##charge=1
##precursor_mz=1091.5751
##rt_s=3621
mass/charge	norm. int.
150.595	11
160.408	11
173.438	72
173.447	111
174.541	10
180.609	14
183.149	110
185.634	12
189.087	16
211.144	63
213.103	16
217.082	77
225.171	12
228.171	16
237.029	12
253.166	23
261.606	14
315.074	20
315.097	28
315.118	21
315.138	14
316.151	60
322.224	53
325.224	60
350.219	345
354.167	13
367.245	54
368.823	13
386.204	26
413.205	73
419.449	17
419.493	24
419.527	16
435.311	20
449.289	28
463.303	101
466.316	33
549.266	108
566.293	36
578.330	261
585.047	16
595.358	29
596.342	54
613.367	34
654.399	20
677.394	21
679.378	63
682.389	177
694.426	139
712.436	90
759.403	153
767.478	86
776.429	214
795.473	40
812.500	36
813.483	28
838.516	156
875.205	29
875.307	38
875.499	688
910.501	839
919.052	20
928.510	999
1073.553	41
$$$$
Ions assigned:
* 566.293 = y4
* 679.378 = y5 +I
* 776.429 = y6 +P
* 875.499 = y7 +V
* 217.082 = b2 +SE
* 316.151 = b3 +V
* 413.205 = b4 +P
* 682.389 = b6 +IR
* 795.473 = b7 +L
* 910.501 = b8 +D
* 549.266 = y4-NH3
* 759.403 = y6-NH3
* 189.087 = a2
* 767.478 = a7
* 183.149 = internal PI-CO
* 211.144 = internal PI
* 367.245 = internal PIR
* 466.316 = internal VPIR
* 595.358 = internal PIRLD
Possible sequences:
1. SEVPIRLDY: high, 99%
Chemical formula: C49H78N12O16
Bond coverage: 7 of 8
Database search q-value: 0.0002
From protein: Autophagy-related protein 2 homolog B (ATG2B, Q96BY7)
Taxon: Homo sapiens
Order taken from the database: S1-E2

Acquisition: The sample was prepared from Homo sapiens. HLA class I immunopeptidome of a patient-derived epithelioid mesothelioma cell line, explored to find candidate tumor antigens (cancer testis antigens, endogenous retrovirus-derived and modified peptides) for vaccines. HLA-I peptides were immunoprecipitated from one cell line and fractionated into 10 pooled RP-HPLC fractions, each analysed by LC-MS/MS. Was there a digestion step? No, the peptides were measured without protease treatment. Instrument | Orbitrap Fusion.